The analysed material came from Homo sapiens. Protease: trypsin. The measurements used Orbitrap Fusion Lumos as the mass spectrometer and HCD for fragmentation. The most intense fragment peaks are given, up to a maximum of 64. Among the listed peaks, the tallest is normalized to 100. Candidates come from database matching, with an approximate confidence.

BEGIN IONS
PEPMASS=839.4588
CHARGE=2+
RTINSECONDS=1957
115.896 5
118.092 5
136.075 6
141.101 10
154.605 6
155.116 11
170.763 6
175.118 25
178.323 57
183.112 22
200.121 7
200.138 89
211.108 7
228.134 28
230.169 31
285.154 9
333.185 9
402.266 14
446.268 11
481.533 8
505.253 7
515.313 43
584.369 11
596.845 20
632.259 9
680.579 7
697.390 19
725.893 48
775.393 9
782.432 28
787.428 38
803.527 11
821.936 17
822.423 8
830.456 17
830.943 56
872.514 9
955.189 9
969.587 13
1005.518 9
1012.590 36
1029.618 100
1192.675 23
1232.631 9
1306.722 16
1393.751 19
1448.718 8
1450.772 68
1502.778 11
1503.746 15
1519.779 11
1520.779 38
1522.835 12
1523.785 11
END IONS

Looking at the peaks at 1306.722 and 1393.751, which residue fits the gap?
The interval measures 87.029 and matches serine (S), residue mass 87.032.

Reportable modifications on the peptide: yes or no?
Yes. Present: a TMT 6/10/11-plex tag on K9.

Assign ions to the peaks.
136.075: Y immonium, 175.118: y1+, 200.138: a2+, 211.108: b2-NH3+, 228.134: b2+, 230.169: whole tag, 285.154: b3+, 333.185: y3+, 446.268: y4+, 515.313: y7++, 596.845: y8++, 632.259: b6-NH3+, 697.390: y10++, 725.893: y11++, 782.432: y12++, 803.527: y5+, 830.456: p-H2O++, 830.943: p-NH3++, 1012.590: y7-NH3+, 1029.618: y7+, 1192.675: y8+, 1232.631: b9+, 1306.722: y9+, 1393.751: y10+, 1450.772: y11+

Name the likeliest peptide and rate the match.
NIGSNYPEK[TMT6plex]LSAR
Certainty: very strong

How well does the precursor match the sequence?
Computed m/z 839.4597, giving -1.1 ppm error.

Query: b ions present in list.
b2, b3 and b9.